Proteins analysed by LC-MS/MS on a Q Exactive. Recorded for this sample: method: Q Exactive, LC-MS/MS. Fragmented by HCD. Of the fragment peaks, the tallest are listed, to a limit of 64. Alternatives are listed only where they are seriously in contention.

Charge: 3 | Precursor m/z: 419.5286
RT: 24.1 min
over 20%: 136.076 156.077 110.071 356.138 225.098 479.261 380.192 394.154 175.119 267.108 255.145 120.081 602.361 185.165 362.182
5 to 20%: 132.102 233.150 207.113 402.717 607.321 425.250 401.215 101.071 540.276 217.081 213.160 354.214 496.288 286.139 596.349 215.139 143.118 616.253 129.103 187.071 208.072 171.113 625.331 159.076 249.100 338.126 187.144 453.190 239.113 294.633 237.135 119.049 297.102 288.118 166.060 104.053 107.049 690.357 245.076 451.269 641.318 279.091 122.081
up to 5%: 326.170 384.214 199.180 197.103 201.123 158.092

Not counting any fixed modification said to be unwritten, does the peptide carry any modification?
No.

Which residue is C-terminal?
Residue: histidine (H).

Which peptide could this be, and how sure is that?
SHMPYTDAVVH
Chance of being right: 0.99
Alternatives: none found

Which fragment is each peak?
y1 (156.077), y2 (255.145), y3 (354.214), y4 (425.250), y5 (540.276), y6 (641.318), b2 (225.098), b3 (356.138), b4 (453.190), b5 (616.253), y2-H2O (237.135), b3-H2O (338.126), a2 (197.103), int(AV-CO) (143.118), int(DA-CO) (159.076), int(AV) (171.113), int(DA) (187.071), int(TD) (217.081), int(DAV) (286.139), int(TDA) (288.118), M immonium (104.053), H immonium (110.071), Y immonium (136.076)

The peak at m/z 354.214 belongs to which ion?
What appears at m/z 354.214 is y3, namely the last 3 residues (VVH), charge 1+.

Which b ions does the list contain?
b2, b3, b4 and b5.